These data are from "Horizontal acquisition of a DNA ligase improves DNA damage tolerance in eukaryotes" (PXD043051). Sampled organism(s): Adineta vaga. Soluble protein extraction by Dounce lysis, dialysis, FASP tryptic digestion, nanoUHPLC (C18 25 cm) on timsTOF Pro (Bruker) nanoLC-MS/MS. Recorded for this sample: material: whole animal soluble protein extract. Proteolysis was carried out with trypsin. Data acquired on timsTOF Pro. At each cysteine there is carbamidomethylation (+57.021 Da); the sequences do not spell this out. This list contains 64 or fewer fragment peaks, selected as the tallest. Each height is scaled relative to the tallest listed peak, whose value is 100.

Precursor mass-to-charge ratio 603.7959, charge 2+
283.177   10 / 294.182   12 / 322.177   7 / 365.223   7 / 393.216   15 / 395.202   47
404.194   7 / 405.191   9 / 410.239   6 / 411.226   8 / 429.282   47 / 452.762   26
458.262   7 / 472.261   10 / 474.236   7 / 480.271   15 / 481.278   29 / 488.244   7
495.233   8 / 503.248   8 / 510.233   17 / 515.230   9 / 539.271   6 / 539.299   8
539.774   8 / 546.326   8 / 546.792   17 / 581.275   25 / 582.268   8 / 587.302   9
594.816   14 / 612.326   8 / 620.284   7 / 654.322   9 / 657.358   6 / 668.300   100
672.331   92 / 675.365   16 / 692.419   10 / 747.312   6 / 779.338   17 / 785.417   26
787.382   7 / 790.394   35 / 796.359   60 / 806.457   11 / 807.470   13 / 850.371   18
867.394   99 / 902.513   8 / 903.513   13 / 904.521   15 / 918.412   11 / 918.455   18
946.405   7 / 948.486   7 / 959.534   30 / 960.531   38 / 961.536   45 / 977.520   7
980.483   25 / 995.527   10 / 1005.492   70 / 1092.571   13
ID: EPIAQSADYGR, probability 0.99
Chemical formula: C51H79N15O19; Share of listed intensity explained: 36%; Bonds covered: 8 of 10; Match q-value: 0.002; Stretches of unproven order: Y9-R11
Peaks accounted for: 322.177: b3-H2O, 393.216: b4-H2O, 395.202: y3, 410.239: int(PIAQ), 411.226: b4, 510.233: y4, 539.271: y10++, 539.774: y10++ isotope, 581.275: y5, 668.300: y6, 779.338: y7-NH3, 796.359: y7, 850.371: y8-NH3, 867.394: y8, 980.483: y9